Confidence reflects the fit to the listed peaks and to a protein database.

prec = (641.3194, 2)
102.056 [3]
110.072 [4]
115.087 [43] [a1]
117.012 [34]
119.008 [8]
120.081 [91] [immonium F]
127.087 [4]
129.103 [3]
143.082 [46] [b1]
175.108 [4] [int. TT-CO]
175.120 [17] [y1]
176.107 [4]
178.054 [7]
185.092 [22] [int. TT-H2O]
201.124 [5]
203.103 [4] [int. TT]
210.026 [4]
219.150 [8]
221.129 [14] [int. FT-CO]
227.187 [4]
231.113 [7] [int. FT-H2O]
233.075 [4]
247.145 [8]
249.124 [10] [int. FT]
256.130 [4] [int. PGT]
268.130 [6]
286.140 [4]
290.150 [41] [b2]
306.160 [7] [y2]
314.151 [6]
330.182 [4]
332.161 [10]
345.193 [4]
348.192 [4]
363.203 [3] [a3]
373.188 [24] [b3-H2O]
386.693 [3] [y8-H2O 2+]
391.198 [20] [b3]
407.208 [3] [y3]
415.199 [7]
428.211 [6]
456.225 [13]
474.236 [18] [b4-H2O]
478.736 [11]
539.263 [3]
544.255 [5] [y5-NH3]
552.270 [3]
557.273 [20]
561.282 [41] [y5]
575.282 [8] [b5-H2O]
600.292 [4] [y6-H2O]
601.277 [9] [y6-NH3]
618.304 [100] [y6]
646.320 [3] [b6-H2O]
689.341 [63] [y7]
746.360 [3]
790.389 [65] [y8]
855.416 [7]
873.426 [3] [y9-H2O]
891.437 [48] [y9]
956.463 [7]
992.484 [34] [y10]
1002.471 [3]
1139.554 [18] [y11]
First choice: (+43.01)-VFTTTAGPGTMR
Estimated probability: 90%
Formula: C54H88N16O18S | Calculated monoisotopic mass: 1280.6183 Da | Precursor mass error: +4.6 ppm | Neutral mass: 1280.624 Da

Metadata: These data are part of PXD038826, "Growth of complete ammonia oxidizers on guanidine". The specimen is from Candidatus Nitrospira inopinata. Protease: trypsin. The instrument was Q Exactive HF, and the fragmentation method was HCD.